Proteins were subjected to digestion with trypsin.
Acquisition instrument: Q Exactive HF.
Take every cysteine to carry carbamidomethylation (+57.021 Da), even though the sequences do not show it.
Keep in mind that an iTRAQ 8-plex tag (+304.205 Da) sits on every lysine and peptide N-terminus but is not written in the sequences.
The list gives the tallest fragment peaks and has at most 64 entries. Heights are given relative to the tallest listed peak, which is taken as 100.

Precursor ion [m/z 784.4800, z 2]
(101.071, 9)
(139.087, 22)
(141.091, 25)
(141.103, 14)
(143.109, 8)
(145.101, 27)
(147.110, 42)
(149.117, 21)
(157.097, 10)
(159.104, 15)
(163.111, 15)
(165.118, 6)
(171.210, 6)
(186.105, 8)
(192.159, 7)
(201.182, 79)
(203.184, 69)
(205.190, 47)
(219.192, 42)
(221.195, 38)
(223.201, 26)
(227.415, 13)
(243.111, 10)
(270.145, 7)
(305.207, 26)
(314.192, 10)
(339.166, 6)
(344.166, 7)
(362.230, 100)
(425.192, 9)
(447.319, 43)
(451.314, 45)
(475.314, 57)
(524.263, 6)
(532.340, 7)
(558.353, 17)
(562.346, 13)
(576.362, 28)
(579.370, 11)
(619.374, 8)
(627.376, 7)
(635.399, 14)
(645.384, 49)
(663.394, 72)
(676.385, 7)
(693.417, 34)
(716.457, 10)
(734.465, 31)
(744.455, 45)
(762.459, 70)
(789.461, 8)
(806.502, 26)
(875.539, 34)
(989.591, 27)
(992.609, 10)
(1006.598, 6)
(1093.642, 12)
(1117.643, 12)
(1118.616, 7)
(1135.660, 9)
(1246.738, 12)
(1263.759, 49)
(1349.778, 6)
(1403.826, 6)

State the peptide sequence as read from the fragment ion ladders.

The precursor's neutral mass is 1566.945 Da, given m/z 784.4800 and charge 2+.

Here is the y series, read from the C-terminus and starting from water plus a proton (19.018):
y1 451.314: +432.296 = K(+304.21)
y2 579.370: +128.056 = Q
y3 693.417: +114.047 = N
y4 806.502: +113.085 = L/I
y6 992.609: +186.107 = a gap, perhaps S + V
y7 1093.642: +101.033 = T
From the end of the y ladder to the whole peptide (MH+): 474.31 = a gap, perhaps A + V, or G + L/I, after taking off the terminal +304.21

In the b series, reading runs from the N-terminus and begins at a proton (1.007):
b1 362.230: +361.223 = G with the terminal +304.21
b2 475.314: +113.084 = L/I
b3 576.362: +101.048 = T
b4 663.394: +87.032 = S
b5 762.459: +99.065 = V
b6 875.539: +113.080 = L/I
b7 989.591: +114.052 = N
b8 1117.643: +128.052 = Q
Remainder from the last b ion to MH+ minus water: 432.30 = K(+304.21)

Match = GLTSVINQK, mass (calc.) = 1566.955 Da. Telling L from I takes more than these masses.

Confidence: confident, 99%
Identified fragments: {"y_1": 451.314, "y_2": 579.370, "y_3": 693.417, "y_4": 806.502, "y_6": 992.609, "y_7": 1093.642, "b_1": 362.230, "b_2": 475.314, "b_3": 576.362, "b_4": 663.394, "b_5": 762.459, "b_6": 875.539, "b_7": 989.591, "b_8": 1117.643, "y_2-NH3": 562.346, "y_3-NH3": 676.385, "y_4-NH3": 789.461, "b_3-H2O": 558.353, "b_4-H2O": 645.384, "b_5-H2O": 744.455, "a_2": 447.319, "a_4": 635.399, "a_5": 734.465, "Q immonium": 101.071}